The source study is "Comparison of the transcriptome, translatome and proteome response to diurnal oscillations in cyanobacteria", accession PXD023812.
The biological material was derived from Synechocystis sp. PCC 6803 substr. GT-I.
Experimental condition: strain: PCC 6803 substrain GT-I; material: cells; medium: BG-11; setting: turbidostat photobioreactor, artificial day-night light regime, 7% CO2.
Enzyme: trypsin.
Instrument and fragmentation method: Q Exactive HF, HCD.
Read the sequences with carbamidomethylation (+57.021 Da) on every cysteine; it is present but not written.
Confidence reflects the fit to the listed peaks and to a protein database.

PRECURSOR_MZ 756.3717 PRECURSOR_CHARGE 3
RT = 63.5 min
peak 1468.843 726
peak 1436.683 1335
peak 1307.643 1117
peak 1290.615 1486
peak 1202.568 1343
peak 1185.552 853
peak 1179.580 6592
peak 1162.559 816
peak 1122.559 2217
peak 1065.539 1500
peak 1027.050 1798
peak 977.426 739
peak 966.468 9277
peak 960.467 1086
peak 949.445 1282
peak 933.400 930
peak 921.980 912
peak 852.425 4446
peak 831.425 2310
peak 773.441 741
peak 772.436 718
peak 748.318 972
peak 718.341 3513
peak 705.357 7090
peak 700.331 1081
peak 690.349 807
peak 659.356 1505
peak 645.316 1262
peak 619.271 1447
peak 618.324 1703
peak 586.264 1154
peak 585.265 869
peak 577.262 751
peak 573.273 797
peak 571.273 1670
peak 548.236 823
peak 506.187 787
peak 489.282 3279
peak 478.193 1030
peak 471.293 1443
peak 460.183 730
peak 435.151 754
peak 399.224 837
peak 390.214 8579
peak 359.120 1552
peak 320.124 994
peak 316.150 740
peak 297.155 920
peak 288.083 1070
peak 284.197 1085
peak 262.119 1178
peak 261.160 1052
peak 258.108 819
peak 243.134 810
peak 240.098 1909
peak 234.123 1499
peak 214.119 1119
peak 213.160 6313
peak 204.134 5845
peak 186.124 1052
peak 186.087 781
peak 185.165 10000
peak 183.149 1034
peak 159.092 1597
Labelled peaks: 185.165 = a2 | 966.468 = y8 | 390.214 = y3 | 705.357 = y6 | 1179.580 = y11 | 213.160 = b2 | 204.134 = y2 | 852.425 = y7 | 718.341 = b7 | 489.282 = y4 | 831.425 = b8 | 1122.559 = y10 | 240.098 = int(EQ-H2O) | 618.324 = y5 | 571.273 = b6 | 159.092 = imm W | 359.120 = int(ADGD) | 1065.539 = y9 | 234.123 = int(NF-CO) | 1290.615 = y12-NH3 | 1202.568 = b12 | 1436.683 = y13 | 949.445 = y8-NH3 | 645.316 = y12-H2O^2+ | 262.119 = int(NF) | 214.119 = int(VN) | 1307.643 = y12 | 960.467 = b9 | 284.197 = b3 | 700.331 = b7-H2O | 288.083 = int(DGD) | 186.124 = y2-H2O | 261.160 = int(FL) | 478.193 = int(NFSE) | 320.124 = int(GDF) | 1185.552 = b12-NH3 | 399.224 = b4 | 258.108 = int(EQ) | 1162.559 = y11-NH3 | 243.134 = int(LE) | 690.349 = a7 | 186.087 = int(QG) | 435.151 = int(DGDF) | 316.150 = int(SEV)
Proposed sequence: VLADGDFLEQGGVNFSEVWGK
Est. probability: 0.99
Modifications: none | Calculated mass: 2266.0906 Da | Precursor error: +1.2 ppm | Intensity explained: 84% | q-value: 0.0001 | Taxon: Synechocystis sp. | Residues the ladder does not order: V1-L2, G5-D6, G20-K21